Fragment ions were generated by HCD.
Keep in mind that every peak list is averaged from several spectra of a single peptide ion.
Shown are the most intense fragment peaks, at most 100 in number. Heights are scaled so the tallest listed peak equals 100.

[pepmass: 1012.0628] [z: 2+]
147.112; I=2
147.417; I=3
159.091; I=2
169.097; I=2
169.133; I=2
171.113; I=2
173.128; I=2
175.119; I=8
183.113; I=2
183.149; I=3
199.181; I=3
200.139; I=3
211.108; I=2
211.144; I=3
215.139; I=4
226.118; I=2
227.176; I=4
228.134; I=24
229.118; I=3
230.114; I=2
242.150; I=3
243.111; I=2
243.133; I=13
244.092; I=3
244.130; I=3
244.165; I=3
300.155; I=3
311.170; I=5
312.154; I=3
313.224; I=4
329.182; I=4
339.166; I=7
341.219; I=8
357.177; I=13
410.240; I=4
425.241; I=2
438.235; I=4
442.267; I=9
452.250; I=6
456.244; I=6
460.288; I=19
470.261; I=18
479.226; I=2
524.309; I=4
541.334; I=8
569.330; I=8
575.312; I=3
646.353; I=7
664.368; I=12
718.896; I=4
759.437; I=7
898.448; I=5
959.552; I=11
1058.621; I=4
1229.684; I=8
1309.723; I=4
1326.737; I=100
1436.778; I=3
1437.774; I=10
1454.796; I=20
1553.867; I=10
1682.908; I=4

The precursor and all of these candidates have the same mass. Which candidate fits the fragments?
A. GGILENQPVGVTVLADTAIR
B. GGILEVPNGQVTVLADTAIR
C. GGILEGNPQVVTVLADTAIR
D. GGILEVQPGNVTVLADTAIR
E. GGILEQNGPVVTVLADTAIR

Answer: D

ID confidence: 99%
Peak annotations: y(1) +R at 175.119, y(4) +TAI at 460.288, y(5) +D at 575.312, y(6) +A at 646.353, y(7) +L at 759.437, y(9) +TV at 959.552, y(10) +V at 1058.621, y(12) +GN at 1229.684, y(13) +P at 1326.737, y(14) +Q at 1454.796, y(15) +V at 1553.867, y(16) +E at 1682.908, b(3) +GGI at 228.134, b(4) +L at 341.219, b(5) +E at 470.261, b(6) +V at 569.330, y(13)-NH3 at 1309.723, y(14)-H2O at 1436.778, y(14)-NH3 at 1437.774, y(14)-H2O 2+ at 718.896, b(5)-H2O at 452.250, a(3) at 200.139, a(4) at 313.224, a(5) at 442.267, a(6) at 541.334, int GI at 171.113, int IL-CO at 199.181, int EV-H2O at 211.108, int LE-CO at 215.139, int QP at 226.118, int IL at 227.176, int EV at 229.118, int LE at 243.133, int LAD at 300.155, int EVQ-H2O at 339.166, int EVQ at 357.177